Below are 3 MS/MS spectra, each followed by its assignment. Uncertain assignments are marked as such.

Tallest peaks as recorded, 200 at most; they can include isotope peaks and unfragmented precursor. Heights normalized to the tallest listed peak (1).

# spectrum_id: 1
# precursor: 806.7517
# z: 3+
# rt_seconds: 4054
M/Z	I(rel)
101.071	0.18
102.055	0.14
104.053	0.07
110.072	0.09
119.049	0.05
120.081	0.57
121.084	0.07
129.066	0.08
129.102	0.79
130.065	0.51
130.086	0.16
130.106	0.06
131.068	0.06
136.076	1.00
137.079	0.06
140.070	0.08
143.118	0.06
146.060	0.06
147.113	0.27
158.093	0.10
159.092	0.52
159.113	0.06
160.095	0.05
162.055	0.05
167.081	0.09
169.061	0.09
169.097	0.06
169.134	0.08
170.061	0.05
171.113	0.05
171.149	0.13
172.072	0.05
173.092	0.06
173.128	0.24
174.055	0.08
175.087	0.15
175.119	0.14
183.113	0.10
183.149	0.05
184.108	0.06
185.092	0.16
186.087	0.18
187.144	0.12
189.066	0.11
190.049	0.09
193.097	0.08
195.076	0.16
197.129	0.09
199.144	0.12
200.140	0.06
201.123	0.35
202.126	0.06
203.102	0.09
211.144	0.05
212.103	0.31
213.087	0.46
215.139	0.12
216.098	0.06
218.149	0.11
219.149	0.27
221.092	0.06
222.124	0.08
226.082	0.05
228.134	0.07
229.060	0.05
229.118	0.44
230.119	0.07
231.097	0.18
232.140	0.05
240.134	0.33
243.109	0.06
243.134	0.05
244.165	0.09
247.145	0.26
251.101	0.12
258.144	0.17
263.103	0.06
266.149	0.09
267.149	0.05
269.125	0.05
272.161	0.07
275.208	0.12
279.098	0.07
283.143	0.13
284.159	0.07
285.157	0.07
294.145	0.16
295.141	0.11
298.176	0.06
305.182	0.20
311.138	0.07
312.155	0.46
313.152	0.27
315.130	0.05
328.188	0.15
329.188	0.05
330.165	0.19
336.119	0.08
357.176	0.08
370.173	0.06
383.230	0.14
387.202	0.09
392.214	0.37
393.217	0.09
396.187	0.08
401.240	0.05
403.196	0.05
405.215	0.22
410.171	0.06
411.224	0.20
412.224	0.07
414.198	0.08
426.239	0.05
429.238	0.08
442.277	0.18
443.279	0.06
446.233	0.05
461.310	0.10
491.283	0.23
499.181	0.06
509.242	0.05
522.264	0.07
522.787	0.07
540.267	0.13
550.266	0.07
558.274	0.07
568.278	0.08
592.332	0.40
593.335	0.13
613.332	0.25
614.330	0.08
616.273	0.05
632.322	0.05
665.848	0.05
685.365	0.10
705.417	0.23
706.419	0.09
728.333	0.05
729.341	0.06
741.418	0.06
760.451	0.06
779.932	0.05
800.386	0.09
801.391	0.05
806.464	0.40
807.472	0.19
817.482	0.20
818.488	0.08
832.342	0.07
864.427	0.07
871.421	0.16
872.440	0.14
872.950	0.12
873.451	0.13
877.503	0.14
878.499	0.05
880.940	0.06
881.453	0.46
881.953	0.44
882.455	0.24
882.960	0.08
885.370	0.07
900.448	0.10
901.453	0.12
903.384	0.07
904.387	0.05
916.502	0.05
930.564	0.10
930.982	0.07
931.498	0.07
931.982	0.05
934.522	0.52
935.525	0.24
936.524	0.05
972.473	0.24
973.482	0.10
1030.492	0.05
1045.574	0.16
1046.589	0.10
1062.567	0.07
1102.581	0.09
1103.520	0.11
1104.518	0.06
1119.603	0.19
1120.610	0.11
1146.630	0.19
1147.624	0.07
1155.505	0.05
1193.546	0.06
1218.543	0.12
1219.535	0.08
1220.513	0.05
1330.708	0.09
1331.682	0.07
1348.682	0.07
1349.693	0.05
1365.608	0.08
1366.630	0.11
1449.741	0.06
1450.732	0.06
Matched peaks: y_1 +K = 147.11 | y_2 +K = 275.21 | y_4 +SV = 461.31 | y_7 +GLE = 760.45 | y_8 +G = 817.48 | y_9 +I = 930.56 | y_10 +D = 1045.57 | y_11 +T = 1146.63 | y_13 +TW[+15.9949] = 1449.74 | y_16(2+) +PNT = 881.45 | y_17(2+) +V = 930.98 | b_2 +ET = 231.10 | b_3 +V = 330.17 | b_4 +V = 429.24 | b_5 +E = 558.27 | y_1-H2O = 129.10 | y_1-NH3 = 130.09 | y_12-H2O = 1330.71 | y_12-NH3 = 1331.68 | y_12-H2O(2+) = 665.85 | y_16-H2O(2+) = 872.44 | b_2-H2O = 213.09 | b_3-H2O = 312.16 | b_4-H2O = 411.22 | b_5-H2O = 540.27 | a_1 = 102.06 | a_2 = 203.10 | a_4 = 401.24 | internal IGG = 228.13 | internal PNT-H2O = 295.14 | internal PNT = 313.15 | internal VVE = 328.19 | internal GGLE = 357.18 | internal PNTT = 414.20 | internal PNTTW[+15.9949] = 616.27 | imm. W = 159.09 | y_1-H2O isotope = 130.11 | imm. W isotope = 160.10 | b_4-H2O isotope = 412.22 | y_8 isotope = 818.49 | y_16(2+) isotope = 881.95 | y_16(2+) 2nd isotope = 882.46 | y_16(2+) 3rd isotope = 882.96 | y_11 isotope = 1147.62 | y_13 isotope = 1450.73
Putative peptide: ETVVEVPNTTW[+15.9949]TDIGGLESVKK - 0.65 / ETVVEVP[+15.9949]NTTWTDIGGLESVKK - 0.05

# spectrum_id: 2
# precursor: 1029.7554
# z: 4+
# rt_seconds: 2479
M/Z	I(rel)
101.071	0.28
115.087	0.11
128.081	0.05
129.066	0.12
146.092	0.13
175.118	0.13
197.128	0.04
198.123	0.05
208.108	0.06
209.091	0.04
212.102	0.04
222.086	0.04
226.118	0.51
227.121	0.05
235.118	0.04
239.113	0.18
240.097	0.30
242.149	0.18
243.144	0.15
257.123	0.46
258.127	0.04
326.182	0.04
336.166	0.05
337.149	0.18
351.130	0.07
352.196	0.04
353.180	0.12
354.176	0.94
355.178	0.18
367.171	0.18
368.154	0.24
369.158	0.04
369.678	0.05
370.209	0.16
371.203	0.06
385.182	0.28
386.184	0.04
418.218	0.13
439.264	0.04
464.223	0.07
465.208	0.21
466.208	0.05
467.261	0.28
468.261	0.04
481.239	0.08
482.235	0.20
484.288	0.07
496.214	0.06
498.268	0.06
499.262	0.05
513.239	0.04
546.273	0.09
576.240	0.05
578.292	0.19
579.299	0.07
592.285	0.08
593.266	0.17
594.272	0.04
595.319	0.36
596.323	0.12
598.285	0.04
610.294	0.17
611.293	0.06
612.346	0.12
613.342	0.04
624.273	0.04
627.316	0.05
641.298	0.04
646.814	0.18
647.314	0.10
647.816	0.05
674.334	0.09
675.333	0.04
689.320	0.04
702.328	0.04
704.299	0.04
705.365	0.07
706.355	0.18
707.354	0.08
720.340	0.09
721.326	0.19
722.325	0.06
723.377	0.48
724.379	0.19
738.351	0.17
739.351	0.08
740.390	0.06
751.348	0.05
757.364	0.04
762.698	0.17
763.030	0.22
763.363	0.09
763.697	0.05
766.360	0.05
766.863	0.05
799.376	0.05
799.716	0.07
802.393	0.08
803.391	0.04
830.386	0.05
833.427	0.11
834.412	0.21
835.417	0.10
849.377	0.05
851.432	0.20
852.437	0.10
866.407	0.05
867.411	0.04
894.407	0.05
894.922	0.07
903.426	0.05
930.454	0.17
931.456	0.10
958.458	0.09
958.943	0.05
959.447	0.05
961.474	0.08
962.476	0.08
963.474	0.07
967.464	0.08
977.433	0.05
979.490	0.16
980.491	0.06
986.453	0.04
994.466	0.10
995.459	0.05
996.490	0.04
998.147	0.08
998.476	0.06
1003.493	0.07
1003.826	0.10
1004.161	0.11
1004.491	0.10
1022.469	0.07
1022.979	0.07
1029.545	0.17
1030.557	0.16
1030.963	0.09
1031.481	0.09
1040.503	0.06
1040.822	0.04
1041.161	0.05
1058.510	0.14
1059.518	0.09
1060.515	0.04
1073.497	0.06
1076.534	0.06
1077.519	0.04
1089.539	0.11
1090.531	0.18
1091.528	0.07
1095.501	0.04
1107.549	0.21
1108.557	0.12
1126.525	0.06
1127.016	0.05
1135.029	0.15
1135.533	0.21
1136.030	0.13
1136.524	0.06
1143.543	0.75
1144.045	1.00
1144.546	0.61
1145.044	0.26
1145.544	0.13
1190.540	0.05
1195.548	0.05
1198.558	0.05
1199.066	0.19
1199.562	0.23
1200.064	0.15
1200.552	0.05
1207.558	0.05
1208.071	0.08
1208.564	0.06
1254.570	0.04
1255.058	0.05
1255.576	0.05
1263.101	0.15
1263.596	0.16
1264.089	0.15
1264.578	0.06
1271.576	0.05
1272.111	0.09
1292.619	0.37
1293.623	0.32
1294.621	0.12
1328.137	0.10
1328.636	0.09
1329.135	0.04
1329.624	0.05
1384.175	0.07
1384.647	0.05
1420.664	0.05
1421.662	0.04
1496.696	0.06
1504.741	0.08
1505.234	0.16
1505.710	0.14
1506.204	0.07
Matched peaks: y_1 +R = 175.12 | y_3 +GW = 418.22 | y_4 +Q = 546.27 | y_5 +Q = 674.33 | y_6 +Q = 802.39 | y_7 +Q = 930.45 | y_8 +Q = 1058.51 | y_9(2+) +H = 598.29 | y_10 +P = 1292.62 | y_10(2+) = 646.81 | y_18(2+) = 1143.54 | y_18(3+) = 762.70 | y_21(2+) +LQQ = 1328.14 | y_24(3+) +PQQ = 1003.49 | b_2 +QQ = 257.12 | b_3 +Q = 385.18 | b_4 +P = 482.24 | b_5 +Q = 610.29 | b_6 +Q = 738.35 | b_7 +L = 851.43 | b_8 +Q = 979.49 | b_9 +Q = 1107.55 | y_11-NH3(2+) = 702.33 | y_12-NH3(2+) = 766.36 | y_13-NH3(2+) = 830.39 | y_16-NH3(2+) = 1022.47 | y_18-NH3(2+) = 1135.03 | y_19-NH3(2+) = 1199.07 | b_2-H2O = 239.11 | b_2-NH3 = 240.10 | b_3-H2O = 367.17 | b_3-NH3 = 368.15 | b_4-H2O = 464.22 | b_4-NH3 = 465.21 | b_5-H2O = 592.29 | b_5-NH3 = 593.27 | b_6-H2O = 720.34 | b_6-NH3 = 721.33 | b_7-H2O = 833.43 | b_7-NH3 = 834.41 | b_8-H2O = 961.47 | b_9-H2O = 1089.54 | b_9-NH3 = 1090.53 | a_1 = 101.07 | internal QP-CO = 198.12 | internal QP = 226.12 | internal PH = 235.12 | internal QL = 242.15 | internal QQP = 354.18 | internal QQL = 370.21 | internal PQQL = 467.26 | internal QQLQ = 498.27 | internal QQQQ = 513.24 | internal PQQLQ = 595.32 | internal PQQLQQ = 723.38 | internal QP isotope = 227.12 | b_2 isotope = 258.13 | internal QQP isotope = 355.18 | b_3-NH3 isotope = 369.16 | b_3 isotope = 386.18 | b_4-NH3 isotope = 466.21 | internal PQQL isotope = 468.26 | b_5-NH3 isotope = 594.27 | internal PQQLQ isotope = 596.32 | b_5 isotope = 611.29 | y_10(2+) isotope = 647.31 | y_10(2+) 2nd isotope = 647.82 | y_5 isotope = 675.33 | b_6-NH3 isotope = 722.33 | internal PQQLQQ isotope = 724.38 | b_6 isotope = 739.35 | y_18(3+) isotope = 763.03 | y_18(3+) 2nd isotope = 763.36 | y_18(3+) 3rd isotope = 763.70 | y_12-NH3(2+) isotope = 766.86 | y_6 isotope = 803.39 | b_7-NH3 isotope = 835.42 | b_7 isotope = 852.44 | y_7 isotope = 931.46 | b_8-H2O isotope = 962.48 | b_8-H2O 2nd isotope = 963.47 | b_8 isotope = 980.49 | y_24(3+) isotope = 1003.83 | y_24(3+) 2nd isotope = 1004.16 | y_24(3+) 3rd isotope = 1004.49 | y_16-NH3(2+) isotope = 1022.98 | y_8 isotope = 1059.52 | y_8 2nd isotope = 1060.52 | b_9-NH3 isotope = 1091.53 | b_9 isotope = 1108.56 | y_18-NH3(2+) isotope = 1135.53 | y_18-NH3(2+) 2nd isotope = 1136.03 | y_18-NH3(2+) 3rd isotope = 1136.52 | y_18(2+) isotope = 1144.05 | y_18(2+) 2nd isotope = 1144.55 | y_18(2+) 3rd isotope = 1145.04 | y_19-NH3(2+) isotope = 1199.56 | y_19-NH3(2+) 2nd isotope = 1200.06 | y_10 isotope = 1293.62 | y_10 2nd isotope = 1294.62 | y_21(2+) isotope = 1328.64 | y_21(2+) 2nd isotope = 1329.14
Putative peptide: QQQPQQLQQPQQLQQPQQQQQQQPHQQQQQGWR as its M+1 isotope - 0.45 / QQQPQQLQQPQQLQQ[+0.9840]PQQQQQQQPHQQQQQGWR - 0.10 / QQQPQQLQQPQQ[+0.9840]LQQPQQQQQQQPHQQQQQGWR - 0.05

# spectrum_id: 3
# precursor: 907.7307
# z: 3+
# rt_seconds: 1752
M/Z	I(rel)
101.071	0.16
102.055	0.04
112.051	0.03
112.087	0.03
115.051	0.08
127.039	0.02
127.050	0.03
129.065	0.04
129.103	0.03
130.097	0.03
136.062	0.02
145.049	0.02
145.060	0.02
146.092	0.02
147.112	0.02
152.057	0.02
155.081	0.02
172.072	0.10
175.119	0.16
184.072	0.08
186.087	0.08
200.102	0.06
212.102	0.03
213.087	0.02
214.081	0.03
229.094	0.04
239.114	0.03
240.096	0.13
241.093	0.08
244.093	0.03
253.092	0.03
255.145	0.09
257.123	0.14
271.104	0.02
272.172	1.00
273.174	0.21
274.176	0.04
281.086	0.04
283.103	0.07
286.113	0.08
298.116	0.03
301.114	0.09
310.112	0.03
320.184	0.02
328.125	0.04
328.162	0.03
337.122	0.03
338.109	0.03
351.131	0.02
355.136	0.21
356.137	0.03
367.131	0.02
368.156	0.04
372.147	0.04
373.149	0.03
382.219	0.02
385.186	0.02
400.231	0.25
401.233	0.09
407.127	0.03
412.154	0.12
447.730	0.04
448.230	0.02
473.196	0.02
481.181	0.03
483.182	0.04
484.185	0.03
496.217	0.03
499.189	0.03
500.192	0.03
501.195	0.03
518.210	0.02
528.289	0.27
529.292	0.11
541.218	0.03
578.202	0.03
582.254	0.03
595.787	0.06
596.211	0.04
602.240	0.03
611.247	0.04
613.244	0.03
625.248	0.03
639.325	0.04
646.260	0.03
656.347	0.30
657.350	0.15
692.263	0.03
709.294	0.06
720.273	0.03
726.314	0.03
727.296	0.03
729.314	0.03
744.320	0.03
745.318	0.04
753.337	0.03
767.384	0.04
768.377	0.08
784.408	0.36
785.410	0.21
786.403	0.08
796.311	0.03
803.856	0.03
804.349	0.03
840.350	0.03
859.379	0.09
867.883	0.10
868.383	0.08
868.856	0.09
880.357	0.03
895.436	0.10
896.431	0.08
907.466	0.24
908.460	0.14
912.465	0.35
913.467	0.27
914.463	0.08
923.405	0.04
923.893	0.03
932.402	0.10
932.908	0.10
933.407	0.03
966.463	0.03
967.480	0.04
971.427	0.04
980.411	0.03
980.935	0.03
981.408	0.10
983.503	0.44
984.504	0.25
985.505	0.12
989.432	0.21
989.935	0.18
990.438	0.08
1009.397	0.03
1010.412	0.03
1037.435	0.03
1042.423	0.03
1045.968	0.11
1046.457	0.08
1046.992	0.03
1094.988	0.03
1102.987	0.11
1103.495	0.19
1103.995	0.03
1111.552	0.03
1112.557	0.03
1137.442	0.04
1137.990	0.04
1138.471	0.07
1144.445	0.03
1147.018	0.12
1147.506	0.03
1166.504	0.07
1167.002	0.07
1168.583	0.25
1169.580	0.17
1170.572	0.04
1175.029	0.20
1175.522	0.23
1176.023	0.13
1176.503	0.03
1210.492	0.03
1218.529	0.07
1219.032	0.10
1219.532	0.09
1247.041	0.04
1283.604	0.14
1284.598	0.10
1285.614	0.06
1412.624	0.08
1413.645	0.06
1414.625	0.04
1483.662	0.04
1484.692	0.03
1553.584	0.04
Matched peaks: y_1 +R = 175.12 | y_2 +P = 272.17 | y_3 +Q = 400.23 | y_4 +Q = 528.29 | y_5 +Q = 656.35 | y_6 +Q = 784.41 | y_7 +Q = 912.47 | y_8 +A = 983.50 | y_9 +Q = 1111.55 | y_10 +G = 1168.58 | y_11 +D = 1283.60 | y_12 +E = 1412.62 | y_13 +A = 1483.66 | y_16(2+) +E[+21.9819]QT = 932.40 | y_17(2+) +N = 989.43 | y_18(2+) +L = 1045.97 | y_19(2+) +N = 1102.99 | y_21(2+) +GS = 1175.03 | y_22(2+) +S = 1218.53 | y_23(2+) +G = 1247.04 | b_2 +GG = 115.05 | b_3 +G = 172.07 | b_4 +G = 229.09 | b_5 +G = 286.11 | b_10 = 744.32 | b_12 +NE[+21.9819] = 1009.40 | b_13 +Q = 1137.44 | b_17 = 1553.58 | y_2-NH3 = 255.15 | y_3-H2O = 382.22 | y_5-NH3 = 639.33 | y_6-NH3 = 767.38 | y_7-NH3 = 895.44 | y_8-NH3 = 966.46 | y_16-H2O(2+) = 923.41 | y_16-NH3(2+) = 923.89 | y_17-H2O(2+) = 980.41 | y_17-NH3(2+) = 980.94 | y_20-NH3(2+) = 1137.99 | y_21-NH3(2+) = 1166.50 | b_6-H2O = 355.14 | b_7-H2O = 412.15 | b_8-H2O = 499.19 | b_10-H2O = 726.31 | b_10-NH3 = 727.30 | b_11-H2O = 840.35 | internal GS-H2O = 127.05 | internal GS = 145.06 | internal GQ = 186.09 | internal QA = 200.10 | internal QQ = 257.12 | internal DGQ = 301.11 | internal QAQ = 328.16 | imm. Q = 101.07 | imm. E = 102.06 | imm. R-NH3 = 112.09 | y_2 isotope = 273.17 | y_2 2nd isotope = 274.18 | b_6-H2O isotope = 356.14 | y_3 isotope = 401.23 | y_4 isotope = 529.29 | y_5 isotope = 657.35 | y_6 isotope = 785.41 | y_7 isotope = 913.47 | y_7 2nd isotope = 914.46 | y_16(2+) isotope = 932.91 | y_16(2+) 2nd isotope = 933.41 | y_8 isotope = 984.50 | y_8 2nd isotope = 985.51 | y_17(2+) isotope = 989.94 | y_17(2+) 2nd isotope = 990.44 | y_19(2+) isotope = 1103.50 | y_19(2+) 2nd isotope = 1104.00 | y_9 isotope = 1112.56 | y_21-NH3(2+) isotope = 1167.00 | y_10 isotope = 1169.58 | y_21(2+) isotope = 1175.52 | y_21(2+) 2nd isotope = 1176.02 | y_22(2+) isotope = 1219.03 | y_22(2+) 2nd isotope = 1219.53 | y_11 isotope = 1284.60
Putative peptide: GGGGGSGSNLNEQTAEDGQAQQQQQPR and a sodium ion in place of a proton (+21.982 Da), position not fixed by the fragments - 0.90

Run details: Species: Drosophila melanogaster. Cleaved with trypsin. The fragmentation method was HCD, and the measurements were made on Q Exactive.